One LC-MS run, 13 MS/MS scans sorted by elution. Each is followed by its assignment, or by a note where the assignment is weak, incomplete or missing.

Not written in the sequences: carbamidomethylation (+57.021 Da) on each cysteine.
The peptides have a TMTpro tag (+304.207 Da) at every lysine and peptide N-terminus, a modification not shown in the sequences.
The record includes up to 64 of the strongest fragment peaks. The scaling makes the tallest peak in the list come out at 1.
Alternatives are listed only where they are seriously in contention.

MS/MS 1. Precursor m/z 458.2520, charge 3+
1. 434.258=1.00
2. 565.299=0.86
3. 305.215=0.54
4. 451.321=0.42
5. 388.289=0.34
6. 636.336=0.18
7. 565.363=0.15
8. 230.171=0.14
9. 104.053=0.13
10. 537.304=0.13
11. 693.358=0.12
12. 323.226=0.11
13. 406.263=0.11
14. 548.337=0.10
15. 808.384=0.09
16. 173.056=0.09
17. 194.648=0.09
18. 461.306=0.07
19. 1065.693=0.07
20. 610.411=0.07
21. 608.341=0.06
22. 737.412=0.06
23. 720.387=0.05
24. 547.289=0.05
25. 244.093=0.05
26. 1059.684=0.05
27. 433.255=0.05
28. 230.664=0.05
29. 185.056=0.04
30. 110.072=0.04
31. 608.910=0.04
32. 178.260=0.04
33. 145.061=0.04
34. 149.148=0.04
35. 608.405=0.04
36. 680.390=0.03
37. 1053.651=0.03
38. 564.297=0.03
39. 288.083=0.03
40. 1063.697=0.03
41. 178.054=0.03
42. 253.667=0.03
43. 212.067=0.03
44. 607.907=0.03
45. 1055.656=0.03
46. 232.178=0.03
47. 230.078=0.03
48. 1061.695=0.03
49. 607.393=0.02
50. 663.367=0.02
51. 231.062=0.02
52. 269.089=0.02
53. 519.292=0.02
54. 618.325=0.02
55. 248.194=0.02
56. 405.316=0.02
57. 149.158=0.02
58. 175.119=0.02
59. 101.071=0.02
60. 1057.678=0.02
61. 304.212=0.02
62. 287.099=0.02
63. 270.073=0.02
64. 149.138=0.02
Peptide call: EMAGDNK 0.99
Modified residues: only the fixed ones
Calculated mass: 1371.7313 Da
Bond coverage: 6 of 6
Protein's organism: Mus musculus
Order taken from the database: none
Fragment assignments:
104.053	imm. M
145.061	internal GD-CO
173.056	internal GD
230.078	internal DN
244.093	internal AGD
287.099	internal GDN
305.215	whole tag
406.263	a1
434.258	b1
451.321	y1
537.304	a2
547.289	b2-H2O
548.337	y2-NH3
565.299	b2
565.363	y2
608.341	a3
618.325	b3-H2O
636.336	b3
663.367	y3-NH3
680.390	y3
693.358	b4
720.387	y4-NH3
737.412	y4
808.384	b5

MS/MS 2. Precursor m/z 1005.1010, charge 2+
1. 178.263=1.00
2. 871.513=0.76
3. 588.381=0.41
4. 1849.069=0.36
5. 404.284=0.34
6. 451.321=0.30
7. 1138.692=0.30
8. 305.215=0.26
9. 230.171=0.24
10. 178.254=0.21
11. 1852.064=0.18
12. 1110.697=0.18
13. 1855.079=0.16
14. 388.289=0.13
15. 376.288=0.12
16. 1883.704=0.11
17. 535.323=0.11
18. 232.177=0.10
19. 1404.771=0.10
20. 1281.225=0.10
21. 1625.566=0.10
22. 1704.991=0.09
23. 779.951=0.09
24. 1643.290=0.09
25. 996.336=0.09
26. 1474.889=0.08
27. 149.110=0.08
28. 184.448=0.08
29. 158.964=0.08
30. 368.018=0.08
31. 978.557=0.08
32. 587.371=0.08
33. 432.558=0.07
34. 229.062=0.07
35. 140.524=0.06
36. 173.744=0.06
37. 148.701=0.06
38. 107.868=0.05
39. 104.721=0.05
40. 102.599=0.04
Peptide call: VMGGGKPWHK 0.99
Modified residues: only the fixed ones
Calculated mass: 2008.1862 Da
Bond coverage: 5 of 9
Protein's organism: Mus musculus
Order taken from the database: G3-K6, P7-W8
Fragment assignments:
305.215	whole tag
376.288	a1
404.284	b1
451.321	y1
535.323	b2
588.381	y2
779.951	b9++
871.513	y4
1110.697	a6
1138.692	b6
1474.889	y8

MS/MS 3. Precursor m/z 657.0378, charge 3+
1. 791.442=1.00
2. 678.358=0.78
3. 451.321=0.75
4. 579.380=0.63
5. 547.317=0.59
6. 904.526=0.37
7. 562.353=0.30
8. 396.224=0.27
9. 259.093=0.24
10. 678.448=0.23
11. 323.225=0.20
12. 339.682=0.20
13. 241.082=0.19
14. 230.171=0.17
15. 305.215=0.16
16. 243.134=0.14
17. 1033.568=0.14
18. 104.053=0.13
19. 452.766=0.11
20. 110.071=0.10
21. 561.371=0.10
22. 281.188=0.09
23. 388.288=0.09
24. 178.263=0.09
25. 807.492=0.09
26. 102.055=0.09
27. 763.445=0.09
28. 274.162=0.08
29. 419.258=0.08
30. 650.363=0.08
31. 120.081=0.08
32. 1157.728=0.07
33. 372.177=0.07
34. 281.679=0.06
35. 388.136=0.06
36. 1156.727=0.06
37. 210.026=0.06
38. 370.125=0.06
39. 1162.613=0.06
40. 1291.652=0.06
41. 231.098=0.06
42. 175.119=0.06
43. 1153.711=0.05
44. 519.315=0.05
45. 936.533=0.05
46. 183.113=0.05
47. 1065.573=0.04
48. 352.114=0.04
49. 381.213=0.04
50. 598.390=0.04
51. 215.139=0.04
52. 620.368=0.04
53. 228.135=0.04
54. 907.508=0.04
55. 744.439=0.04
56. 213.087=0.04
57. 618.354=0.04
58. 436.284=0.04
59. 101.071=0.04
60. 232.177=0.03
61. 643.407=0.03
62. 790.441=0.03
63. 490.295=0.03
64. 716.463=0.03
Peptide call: NQMLIEEEVQK 0.99
Modified residues: only the fixed ones
Calculated mass: 1968.0847 Da
Bond coverage: 10 of 10
Protein's organism: Mus musculus
Order taken from the database: none
Fragment assignments:
101.071	imm. Q
102.055	imm. E
104.053	imm. M
215.139	internal IE-CO
228.135	internal VQ
231.098	internal EE-CO
241.082	internal EE-H2O
243.134	internal IE
259.093	internal EE
281.679	y2-NH3++
305.215	whole tag
370.125	internal EEE-H2O
372.177	internal IEE
388.136	internal EEE
419.258	b1
451.321	y1
547.317	b2
561.371	y2-H2O
562.353	y2-NH3
579.380	y2
650.363	a3
678.358	b3
678.448	y3
763.445	a4
791.442	b4
807.492	y4
904.526	b5
936.533	y5
1033.568	b6
1065.573	y6
1162.613	b7
1291.652	b8

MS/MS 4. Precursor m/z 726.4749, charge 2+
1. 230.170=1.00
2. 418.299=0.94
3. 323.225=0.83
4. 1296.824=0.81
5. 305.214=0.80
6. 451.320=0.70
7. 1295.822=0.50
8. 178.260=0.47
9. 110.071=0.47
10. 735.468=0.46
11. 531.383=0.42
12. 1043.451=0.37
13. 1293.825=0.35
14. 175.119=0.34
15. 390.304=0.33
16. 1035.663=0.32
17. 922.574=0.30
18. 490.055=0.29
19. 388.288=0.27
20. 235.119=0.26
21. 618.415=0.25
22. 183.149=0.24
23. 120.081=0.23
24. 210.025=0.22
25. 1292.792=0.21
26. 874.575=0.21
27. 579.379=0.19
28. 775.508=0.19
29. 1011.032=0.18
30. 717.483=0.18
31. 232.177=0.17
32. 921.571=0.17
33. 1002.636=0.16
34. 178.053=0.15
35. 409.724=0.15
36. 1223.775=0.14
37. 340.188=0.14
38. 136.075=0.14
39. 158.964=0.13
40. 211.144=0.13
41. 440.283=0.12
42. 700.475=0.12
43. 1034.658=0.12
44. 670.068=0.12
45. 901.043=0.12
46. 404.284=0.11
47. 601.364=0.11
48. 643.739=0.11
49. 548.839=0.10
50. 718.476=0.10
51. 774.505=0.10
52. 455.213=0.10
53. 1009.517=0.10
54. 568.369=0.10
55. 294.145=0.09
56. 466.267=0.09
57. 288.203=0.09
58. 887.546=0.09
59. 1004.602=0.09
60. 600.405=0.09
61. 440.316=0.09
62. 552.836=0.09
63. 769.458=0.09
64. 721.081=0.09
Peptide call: IISVGVQK 0.99
Modified residues: only the fixed ones
Calculated mass: 1450.9368 Da
Bond coverage: 7 of 7
Order taken from the database: none
Fragment assignments:
305.214	whole tag
390.304	a1
418.299	b1
451.320	y1
531.383	b2
579.379	y2
600.405	b3-H2O
618.415	b3
717.483	b4
735.468	y4
774.505	b5
921.571	y6
1034.658	y7

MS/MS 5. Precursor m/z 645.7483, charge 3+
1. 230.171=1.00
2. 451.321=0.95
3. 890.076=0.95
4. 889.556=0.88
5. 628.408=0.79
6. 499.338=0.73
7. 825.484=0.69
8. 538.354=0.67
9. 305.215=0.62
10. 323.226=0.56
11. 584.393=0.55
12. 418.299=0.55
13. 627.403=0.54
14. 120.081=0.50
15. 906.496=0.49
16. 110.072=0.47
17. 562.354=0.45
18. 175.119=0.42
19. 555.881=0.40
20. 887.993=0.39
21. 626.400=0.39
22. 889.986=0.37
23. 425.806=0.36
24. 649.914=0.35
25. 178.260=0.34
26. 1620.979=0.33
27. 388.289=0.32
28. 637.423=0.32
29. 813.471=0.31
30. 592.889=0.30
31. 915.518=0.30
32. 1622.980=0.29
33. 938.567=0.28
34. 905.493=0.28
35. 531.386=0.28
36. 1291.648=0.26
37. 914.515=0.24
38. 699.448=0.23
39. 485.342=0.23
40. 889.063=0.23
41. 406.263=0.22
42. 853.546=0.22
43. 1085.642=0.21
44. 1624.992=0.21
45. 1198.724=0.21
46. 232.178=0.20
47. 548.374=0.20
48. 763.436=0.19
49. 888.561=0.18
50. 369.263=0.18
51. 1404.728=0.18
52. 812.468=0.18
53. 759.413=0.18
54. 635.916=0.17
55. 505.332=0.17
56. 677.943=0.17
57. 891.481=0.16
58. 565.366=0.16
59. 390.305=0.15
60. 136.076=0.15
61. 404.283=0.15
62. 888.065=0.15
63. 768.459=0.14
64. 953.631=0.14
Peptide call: KLFIGMVSK 0.99
Modified residues: only the fixed ones
Calculated mass: 1934.2209 Da
Bond coverage: 8 of 8
Protein's organism: Mus musculus
Order taken from the database: none
Fragment assignments:
120.081	imm. F
305.215	whole tag
369.263	b1++
425.806	b2++
451.321	y1
499.338	b3++
538.354	y2
555.881	b4++
584.393	b5++
637.423	y3
649.914	b6++
699.448	b7++
768.459	y4
825.484	y5
938.567	y6
1085.642	y7
1198.724	y8
Likely interfering peptide: TVGIDDLTGEPLIQR (3+, m/z 644.36): y1 175.119, b2 505.332, b3 562.354, y5 626.400, y7 812.468, b6 905.493

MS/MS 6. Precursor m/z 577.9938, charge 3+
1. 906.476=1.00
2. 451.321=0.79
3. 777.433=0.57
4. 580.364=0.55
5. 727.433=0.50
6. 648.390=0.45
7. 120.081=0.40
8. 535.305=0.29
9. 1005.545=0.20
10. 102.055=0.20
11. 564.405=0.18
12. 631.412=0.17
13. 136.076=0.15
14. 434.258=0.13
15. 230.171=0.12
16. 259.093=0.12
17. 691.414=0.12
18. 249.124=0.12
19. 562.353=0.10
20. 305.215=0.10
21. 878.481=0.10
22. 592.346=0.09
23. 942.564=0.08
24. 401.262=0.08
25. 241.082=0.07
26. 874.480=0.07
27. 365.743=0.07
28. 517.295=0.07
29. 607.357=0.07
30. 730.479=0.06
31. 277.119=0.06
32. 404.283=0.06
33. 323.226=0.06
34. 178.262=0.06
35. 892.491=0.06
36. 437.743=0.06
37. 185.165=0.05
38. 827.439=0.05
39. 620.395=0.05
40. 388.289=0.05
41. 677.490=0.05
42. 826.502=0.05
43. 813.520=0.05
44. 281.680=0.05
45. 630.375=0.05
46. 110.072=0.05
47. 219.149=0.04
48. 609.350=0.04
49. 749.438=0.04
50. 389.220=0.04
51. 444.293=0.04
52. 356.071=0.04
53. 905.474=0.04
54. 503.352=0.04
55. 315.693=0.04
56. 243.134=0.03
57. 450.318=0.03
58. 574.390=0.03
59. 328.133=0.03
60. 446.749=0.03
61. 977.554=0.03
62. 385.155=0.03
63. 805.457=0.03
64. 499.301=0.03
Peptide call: ETLEEVFEK 0.99
Modified residues: only the fixed ones
Calculated mass: 1730.9588 Da
Bond coverage: 8 of 8
Protein's organism: Mus musculus
Order taken from the database: none
Fragment assignments:
102.055	imm. E
120.081	imm. F
241.082	internal EE-H2O
243.134	internal LE
249.124	internal FE-CO
259.093	internal EE
277.119	internal FE
281.680	y2-H2O++
305.215	whole tag
434.258	b1
451.321	y1
517.295	b2-H2O
535.305	b2
562.353	y2-H2O
580.364	y2
620.395	a3
630.375	b3-H2O
648.390	b3
727.433	y3
749.438	a4
777.433	b4
826.502	y4
878.481	a5
906.476	b5
977.554	a6
1005.545	b6

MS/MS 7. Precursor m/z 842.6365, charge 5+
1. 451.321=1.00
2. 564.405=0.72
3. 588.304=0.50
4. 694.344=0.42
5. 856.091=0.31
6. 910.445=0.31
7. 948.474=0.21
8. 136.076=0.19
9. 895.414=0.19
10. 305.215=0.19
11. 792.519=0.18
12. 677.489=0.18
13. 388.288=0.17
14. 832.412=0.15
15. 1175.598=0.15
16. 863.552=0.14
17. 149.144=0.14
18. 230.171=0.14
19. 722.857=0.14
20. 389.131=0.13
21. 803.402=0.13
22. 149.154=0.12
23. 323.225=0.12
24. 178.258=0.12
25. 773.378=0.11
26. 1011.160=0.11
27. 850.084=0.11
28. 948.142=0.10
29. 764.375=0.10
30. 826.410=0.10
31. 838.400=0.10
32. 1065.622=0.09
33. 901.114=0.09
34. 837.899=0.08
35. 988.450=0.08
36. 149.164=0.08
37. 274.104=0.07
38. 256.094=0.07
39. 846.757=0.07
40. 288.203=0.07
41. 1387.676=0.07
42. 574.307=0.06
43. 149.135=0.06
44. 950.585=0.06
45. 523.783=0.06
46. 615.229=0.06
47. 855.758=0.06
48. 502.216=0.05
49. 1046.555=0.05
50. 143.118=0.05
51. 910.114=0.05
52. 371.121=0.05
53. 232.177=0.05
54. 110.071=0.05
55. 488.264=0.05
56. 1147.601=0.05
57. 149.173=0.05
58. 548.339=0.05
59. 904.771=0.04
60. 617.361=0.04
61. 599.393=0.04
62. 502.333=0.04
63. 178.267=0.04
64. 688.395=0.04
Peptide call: QREEQAEPDGTEVADKAGYLM(+15.99)GLNSAEMLK 0.50; else QREEQAEPDGTEVADKAGYLMGLNSAEM(+15.99)LK 0.40
Protein's organism: Mus musculus
Fragment assignments (best match):
136.076	imm. Y
256.094	internal DGT-H2O
274.104	internal DGT
305.215	whole tag
451.321	y1
488.264	b5++
523.783	b6++
548.339	internal DK
564.405	y2
588.304	b7++
694.344	b9++
722.857	b10++
764.375	b11-H2O++
773.378	b11++
837.899	b12++
838.400	b12++ iso1
1046.555	b6
1147.601	a7
1175.598	b7
1387.676	b9

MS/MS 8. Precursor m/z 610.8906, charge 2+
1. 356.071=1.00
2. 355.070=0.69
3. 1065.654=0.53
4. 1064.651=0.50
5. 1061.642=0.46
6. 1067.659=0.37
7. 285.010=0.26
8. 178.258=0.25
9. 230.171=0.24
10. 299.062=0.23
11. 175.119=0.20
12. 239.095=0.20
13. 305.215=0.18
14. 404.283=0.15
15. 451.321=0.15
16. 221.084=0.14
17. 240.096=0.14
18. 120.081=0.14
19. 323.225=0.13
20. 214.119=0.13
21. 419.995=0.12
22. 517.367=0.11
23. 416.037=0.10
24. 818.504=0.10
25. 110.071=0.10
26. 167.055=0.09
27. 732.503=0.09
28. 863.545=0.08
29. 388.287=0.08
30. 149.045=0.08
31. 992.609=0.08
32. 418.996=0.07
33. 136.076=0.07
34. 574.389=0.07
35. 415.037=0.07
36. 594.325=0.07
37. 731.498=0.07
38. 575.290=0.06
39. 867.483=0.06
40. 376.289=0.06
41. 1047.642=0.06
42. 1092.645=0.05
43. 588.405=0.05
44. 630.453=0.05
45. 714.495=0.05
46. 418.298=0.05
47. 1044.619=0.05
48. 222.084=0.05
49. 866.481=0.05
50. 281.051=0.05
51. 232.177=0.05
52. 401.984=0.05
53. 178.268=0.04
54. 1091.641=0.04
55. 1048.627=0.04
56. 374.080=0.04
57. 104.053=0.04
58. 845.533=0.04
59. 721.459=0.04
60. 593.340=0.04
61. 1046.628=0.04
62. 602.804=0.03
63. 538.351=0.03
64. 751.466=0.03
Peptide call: VLLTMIAR 0.90
Modified residues: only the fixed ones
Calculated mass: 1219.7647 Da
Bond coverage: 5 of 7
Protein's organism: Mus musculus
Order taken from the database: M5-A7
Fragment assignments:
104.053	imm. M
175.119	y1
305.215	whole tag
376.289	a1
404.283	b1
517.367	b2
630.453	b3
731.498	b4

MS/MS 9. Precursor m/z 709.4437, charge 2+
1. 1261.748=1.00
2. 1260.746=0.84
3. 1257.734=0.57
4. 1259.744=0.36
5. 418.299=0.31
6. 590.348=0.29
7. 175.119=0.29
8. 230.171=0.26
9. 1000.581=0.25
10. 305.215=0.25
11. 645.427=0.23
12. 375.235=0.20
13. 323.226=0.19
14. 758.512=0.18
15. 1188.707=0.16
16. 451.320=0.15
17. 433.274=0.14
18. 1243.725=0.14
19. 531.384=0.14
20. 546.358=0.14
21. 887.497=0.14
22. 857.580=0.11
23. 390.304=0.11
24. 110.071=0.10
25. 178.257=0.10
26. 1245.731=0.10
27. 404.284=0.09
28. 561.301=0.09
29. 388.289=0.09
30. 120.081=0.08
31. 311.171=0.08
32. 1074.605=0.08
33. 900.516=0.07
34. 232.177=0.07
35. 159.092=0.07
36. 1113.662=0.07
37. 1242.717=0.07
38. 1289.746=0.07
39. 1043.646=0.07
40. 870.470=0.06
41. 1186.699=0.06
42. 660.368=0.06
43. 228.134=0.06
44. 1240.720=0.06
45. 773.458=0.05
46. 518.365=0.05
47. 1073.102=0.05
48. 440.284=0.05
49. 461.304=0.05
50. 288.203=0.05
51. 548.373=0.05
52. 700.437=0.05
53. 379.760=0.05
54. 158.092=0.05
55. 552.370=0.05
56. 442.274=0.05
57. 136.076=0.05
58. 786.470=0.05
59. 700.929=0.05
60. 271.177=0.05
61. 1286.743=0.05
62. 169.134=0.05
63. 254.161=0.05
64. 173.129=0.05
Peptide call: LINLVGESLR 0.90
Modified residues: only the fixed ones
Calculated mass: 1416.8625 Da
Bond coverage: 8 of 9
Protein's organism: Mus musculus
Order taken from the database: G6-E7
Fragment assignments:
158.092	y1-NH3
175.119	y1
271.177	y2-NH3
288.203	y2
305.215	whole tag
375.235	y3
390.304	a1
418.299	b1
440.284	internal INLV
531.384	b2
561.301	y5
645.427	b3
660.368	y6
700.437	p-H2O++
700.929	p-NH3++
758.512	b4
773.458	y7
857.580	b5
870.470	y8-NH3
887.497	y8
1000.581	y9
1043.646	b7

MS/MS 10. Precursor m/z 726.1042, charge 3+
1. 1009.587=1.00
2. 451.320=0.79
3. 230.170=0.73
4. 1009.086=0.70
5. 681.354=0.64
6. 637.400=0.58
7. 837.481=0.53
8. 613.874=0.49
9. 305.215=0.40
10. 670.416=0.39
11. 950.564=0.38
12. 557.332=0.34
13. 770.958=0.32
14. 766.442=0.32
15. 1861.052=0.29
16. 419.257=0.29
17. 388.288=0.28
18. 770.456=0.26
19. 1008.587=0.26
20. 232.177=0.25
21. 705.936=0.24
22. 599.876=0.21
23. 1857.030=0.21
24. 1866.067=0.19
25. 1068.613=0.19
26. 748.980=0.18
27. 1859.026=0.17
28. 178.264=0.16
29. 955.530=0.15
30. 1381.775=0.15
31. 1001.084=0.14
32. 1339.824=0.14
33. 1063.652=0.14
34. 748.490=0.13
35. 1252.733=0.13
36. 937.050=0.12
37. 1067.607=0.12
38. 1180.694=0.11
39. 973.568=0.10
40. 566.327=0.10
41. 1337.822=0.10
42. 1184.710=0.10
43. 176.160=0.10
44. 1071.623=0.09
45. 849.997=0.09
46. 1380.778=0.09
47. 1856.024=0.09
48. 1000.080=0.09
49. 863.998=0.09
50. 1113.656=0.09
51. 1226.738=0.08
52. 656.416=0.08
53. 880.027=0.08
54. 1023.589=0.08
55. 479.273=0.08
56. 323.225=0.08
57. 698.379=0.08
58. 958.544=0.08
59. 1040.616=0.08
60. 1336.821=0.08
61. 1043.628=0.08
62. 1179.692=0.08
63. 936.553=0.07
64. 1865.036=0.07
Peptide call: NFDKILAEWK 0.99
Modified residues: only the fixed ones
Calculated mass: 2175.2874 Da
Bond coverage: 9 of 9
Order taken from the database: none
Fragment assignments:
305.215	whole tag
419.257	b1
451.320	y1
557.332	b4++
566.327	b2
613.874	b5++
637.400	y2
670.416	b6++
681.354	b3
705.936	b7++
766.442	y3
770.456	b8++
770.958	b8++ iso1
837.481	y4
950.564	y5
1063.652	y6
1113.656	b4
1226.738	b5
1339.824	b6

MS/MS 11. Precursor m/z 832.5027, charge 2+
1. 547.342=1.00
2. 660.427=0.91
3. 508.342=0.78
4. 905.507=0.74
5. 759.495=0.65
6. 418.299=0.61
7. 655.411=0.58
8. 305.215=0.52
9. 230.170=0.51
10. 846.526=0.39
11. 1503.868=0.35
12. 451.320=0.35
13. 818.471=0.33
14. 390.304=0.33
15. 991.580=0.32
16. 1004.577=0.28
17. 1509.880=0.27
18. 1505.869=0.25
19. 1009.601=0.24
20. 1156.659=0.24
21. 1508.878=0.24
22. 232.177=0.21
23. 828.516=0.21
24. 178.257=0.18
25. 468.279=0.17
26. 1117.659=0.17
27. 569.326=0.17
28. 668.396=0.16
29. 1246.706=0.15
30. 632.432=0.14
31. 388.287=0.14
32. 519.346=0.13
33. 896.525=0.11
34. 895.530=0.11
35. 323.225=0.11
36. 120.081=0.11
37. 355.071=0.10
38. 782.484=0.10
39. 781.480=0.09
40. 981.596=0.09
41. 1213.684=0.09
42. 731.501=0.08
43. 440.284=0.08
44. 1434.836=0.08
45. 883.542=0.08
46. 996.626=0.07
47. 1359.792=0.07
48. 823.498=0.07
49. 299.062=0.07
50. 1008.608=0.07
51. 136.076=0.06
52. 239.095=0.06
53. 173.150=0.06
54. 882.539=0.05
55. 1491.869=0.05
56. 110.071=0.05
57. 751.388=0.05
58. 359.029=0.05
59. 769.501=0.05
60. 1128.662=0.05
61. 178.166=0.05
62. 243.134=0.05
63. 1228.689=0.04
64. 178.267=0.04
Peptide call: LELVSYFGK 0.99
Modified residues: only the fixed ones
Calculated mass: 1662.9842 Da
Bond coverage: 8 of 8
Protein's organism: Mus musculus
Order taken from the database: none
Fragment assignments:
120.081	imm. F
136.076	imm. Y
243.134	internal EL
305.215	whole tag
390.304	a1
418.299	b1
451.320	y1
508.342	y2
519.346	a2
547.342	b2
632.432	a3
655.411	y3
660.427	b3
731.501	a4
759.495	b4
818.471	y4
823.498	p-H2O++
828.516	b5-H2O
846.526	b5
905.507	y5
991.580	b6-H2O
1004.577	y6
1117.659	y7
1128.662	a7
1156.659	b7
1213.684	b8
1228.689	y8-H2O
1246.706	y8
Likely interfering peptide: YTVINLFGK (2+, m/z 832.01): b2 569.326, b3 668.396, b4 781.480, y5 882.539, b6 1008.608

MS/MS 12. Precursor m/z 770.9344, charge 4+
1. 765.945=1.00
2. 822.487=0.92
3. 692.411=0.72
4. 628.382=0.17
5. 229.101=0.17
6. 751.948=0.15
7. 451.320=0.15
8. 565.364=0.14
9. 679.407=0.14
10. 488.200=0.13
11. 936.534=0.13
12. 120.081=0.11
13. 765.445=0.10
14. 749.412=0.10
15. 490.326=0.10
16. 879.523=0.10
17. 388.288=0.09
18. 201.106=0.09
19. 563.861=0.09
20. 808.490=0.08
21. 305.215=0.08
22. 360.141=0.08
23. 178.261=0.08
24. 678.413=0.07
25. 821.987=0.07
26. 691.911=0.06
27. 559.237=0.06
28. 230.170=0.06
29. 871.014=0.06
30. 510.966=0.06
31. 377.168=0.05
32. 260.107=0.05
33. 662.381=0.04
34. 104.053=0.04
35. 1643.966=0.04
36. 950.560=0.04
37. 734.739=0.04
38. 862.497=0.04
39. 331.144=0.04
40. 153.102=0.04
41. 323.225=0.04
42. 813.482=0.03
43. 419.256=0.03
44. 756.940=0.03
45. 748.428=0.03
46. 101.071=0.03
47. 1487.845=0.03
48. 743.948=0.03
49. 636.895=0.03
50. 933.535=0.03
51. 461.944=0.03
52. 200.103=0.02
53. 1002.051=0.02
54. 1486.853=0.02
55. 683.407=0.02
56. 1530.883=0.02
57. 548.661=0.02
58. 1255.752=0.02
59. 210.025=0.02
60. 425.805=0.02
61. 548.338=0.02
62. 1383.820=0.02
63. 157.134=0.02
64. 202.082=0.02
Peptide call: KIEFEQFLPMMQAISNNK 0.99
Modified residues: only the fixed ones
Calculated mass: 3079.7020 Da
Bond coverage: 15 of 17
Protein's organism: Mus musculus
Order taken from the database: K1-I2, I14-S15
Fragment assignments:
101.071	imm. Q
104.053	imm. M
120.081	imm. F
200.103	internal QA
201.106	internal PM-CO
202.082	internal SN
229.101	internal PM
260.107	internal MQ
305.215	whole tag
331.144	internal MQA
360.141	internal PMM
425.805	b2++
451.320	y1
488.200	internal PMMQ
490.326	b3++
548.338	y2-NH3
559.237	internal PMMQA
563.861	b4++
565.364	y2
628.382	b5++
662.381	y3-NH3
679.407	y3
683.407	b6-H2O++
692.411	b6++
748.428	y4-H2O
749.412	y4-NH3
756.940	b7-H2O++
765.945	b7++
813.482	b8-H2O++
822.487	b8++
862.497	y5-NH3
871.014	b9++
879.523	y5
933.535	y6-NH3
936.534	b10++
950.560	y6
1002.051	b11++
1255.752	b5
1383.820	b6
1530.883	b7
1643.966	b8

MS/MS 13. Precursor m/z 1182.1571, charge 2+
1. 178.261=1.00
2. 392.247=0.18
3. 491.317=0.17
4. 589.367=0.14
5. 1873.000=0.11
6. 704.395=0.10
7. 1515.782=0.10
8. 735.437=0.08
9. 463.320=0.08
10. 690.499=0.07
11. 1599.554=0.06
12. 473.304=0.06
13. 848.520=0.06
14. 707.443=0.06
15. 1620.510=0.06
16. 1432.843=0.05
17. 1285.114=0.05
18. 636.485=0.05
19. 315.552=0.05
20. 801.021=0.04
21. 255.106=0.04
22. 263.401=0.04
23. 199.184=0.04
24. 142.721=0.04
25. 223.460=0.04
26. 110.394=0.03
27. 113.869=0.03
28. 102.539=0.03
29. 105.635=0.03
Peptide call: SVPFLPLLGGCVDDTILSR 0.90
Modified residues: only the fixed ones
Calculated mass: 2362.2891 Da
Bond coverage: 6 of 18
Protein's organism: Mus musculus
Order taken from the database: P3-F4, P6-D13, T15-R19
Fragment assignments:
392.247	b1
463.320	a2
473.304	b2-H2O
491.317	b2
589.367	y5
704.395	y6
707.443	a4
735.437	b4
848.520	b5
1515.782	y14
1873.000	y17

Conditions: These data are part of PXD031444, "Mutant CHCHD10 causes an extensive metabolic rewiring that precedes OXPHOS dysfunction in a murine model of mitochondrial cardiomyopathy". The material is from Mus musculus. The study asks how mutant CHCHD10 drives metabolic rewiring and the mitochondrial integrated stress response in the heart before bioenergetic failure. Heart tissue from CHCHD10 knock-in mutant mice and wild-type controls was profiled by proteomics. Experimental condition: material: heart. Digestion was done with trypsin. Instrument: Orbitrap Fusion Lumos; fragmentation: HCD.